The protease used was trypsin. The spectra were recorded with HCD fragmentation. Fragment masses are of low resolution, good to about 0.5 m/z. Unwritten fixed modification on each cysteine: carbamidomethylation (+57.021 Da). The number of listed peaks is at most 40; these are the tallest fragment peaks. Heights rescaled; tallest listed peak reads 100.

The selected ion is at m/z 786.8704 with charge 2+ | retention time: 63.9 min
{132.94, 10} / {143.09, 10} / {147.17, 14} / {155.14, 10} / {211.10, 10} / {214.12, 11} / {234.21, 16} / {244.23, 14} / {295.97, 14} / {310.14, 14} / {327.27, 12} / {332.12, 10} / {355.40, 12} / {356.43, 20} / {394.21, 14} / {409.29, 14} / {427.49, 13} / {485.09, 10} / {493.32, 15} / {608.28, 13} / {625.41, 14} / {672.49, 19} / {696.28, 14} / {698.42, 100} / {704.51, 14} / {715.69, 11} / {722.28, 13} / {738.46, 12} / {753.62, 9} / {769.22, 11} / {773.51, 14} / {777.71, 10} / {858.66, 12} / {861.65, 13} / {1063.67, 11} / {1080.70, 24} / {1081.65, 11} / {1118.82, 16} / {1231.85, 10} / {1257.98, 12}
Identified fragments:
  147.17 y1
  234.21 y2
  394.21 y3
  409.29 y7-H2O^2
  493.32 y4
  608.28 y5
  625.41 b6
  738.46 b7
  1063.67 y9
  1080.70 b10
  1081.65 b10+i
Top hit: [+27.9949]-STVGHDLNLDVCSK
Estimated confidence: favoured